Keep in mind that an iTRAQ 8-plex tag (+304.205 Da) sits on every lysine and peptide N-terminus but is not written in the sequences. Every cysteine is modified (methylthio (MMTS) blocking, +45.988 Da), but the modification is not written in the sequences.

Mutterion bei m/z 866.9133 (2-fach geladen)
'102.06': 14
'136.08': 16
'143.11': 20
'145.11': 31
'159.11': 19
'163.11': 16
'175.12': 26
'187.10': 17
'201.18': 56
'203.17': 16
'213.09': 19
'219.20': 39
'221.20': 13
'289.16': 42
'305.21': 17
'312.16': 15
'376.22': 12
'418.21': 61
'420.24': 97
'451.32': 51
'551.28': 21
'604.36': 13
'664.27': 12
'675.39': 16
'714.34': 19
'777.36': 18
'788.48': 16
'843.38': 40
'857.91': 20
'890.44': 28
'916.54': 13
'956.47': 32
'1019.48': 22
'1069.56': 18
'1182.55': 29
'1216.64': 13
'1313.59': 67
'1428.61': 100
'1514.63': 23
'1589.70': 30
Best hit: DMYEILMDENR (99%)
Modifications: only the fixed ones
Elemental formula: C66[13C]7H117N18[15N]O25S2
Calculated mass: 1731.8115 Da
Mass error: +0.3 ppm
Intensity explained: 46%
Backbone bonds with an ion: 8 of 10
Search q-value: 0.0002
Observed mass: 1731.812 Da
Ion assignments:
'102.06': 14 none
'136.08': 16 imm(Y)
'143.11': 20 none
'145.11': 31 none
'159.11': 19 none
'163.11': 16 none
'175.12': 26 y1
'187.10': 17 none
'201.18': 56 none
'203.17': 16 none
'213.09': 19 none
'219.20': 39 none
'221.20': 13 none
'289.16': 42 y2
'305.21': 17 intact tag
'312.16': 15 none
'376.22': 12 none
'418.21': 61 none
'420.24': 97 b1
'451.32': 51 none
'551.28': 21 b2
'604.36': 13 none
'664.27': 12 y5
'675.39': 16 none
'714.34': 19 b3
'777.36': 18 y6
'788.48': 16 none
'843.38': 40 b4
'857.91': 20 parent-18(2+)
'890.44': 28 y7
'916.54': 13 none
'956.47': 32 b5
'1019.48': 22 y8
'1069.56': 18 b6
'1182.55': 29 y9
'1216.64': 13 none
'1313.59': 67 y10
'1428.61': 100 none
'1514.63': 23 none
'1589.70': 30 none

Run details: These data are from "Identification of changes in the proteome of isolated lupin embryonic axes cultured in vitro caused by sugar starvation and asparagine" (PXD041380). Organisms in this study: Lupinus albus and Lupinus mutabilis. Sample details: material: embryonic axes; time: 96 h in vitro culture; medium: Heller medium. Cleaved with trypsin. Measurements were performed with Q Exactive as the instrument.